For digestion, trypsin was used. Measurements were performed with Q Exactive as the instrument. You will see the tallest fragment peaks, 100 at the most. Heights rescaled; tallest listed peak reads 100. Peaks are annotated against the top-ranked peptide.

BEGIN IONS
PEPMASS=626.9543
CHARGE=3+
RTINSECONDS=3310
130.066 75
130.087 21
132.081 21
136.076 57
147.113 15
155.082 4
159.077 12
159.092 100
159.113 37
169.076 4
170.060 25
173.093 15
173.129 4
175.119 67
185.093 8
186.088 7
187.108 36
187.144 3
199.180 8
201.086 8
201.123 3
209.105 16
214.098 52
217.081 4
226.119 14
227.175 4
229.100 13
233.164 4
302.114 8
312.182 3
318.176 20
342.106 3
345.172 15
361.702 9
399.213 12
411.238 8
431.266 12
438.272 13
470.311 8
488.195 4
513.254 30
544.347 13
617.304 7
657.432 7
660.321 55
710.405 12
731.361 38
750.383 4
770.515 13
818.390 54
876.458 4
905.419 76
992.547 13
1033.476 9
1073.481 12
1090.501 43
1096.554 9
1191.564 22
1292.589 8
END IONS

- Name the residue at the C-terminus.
  Arginine (R)

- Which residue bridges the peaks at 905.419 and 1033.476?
  A difference of 128.057 is observed; it matches glutamine (Q), residue mass 128.059.

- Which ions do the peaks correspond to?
  175.119 [y1+ +R], 312.182 [y2+ +H], 399.213 [y3+ +S], 513.254 [y4+ +N], 660.321 [y5+ +F], 731.361 [y6+ +A], 818.390 [y7+ +S], 905.419 [y8+ +S], 1033.476 [y9+ +Q], 1090.501 [y10+ +G], 1191.564 [y11+ +T], 1292.589 [y12+ +T], 488.195 [b3+ +WWD], 1073.481 [y10-NH3+], 345.172 [a2+], 159.077 [int TG], 173.129 [int VT-CO], 186.088 [int GQ], 201.123 [int VT], 302.114 [int WD], 159.092 [immonium W]

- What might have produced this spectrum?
  WWDVTTGQSSAFNSHR, 99%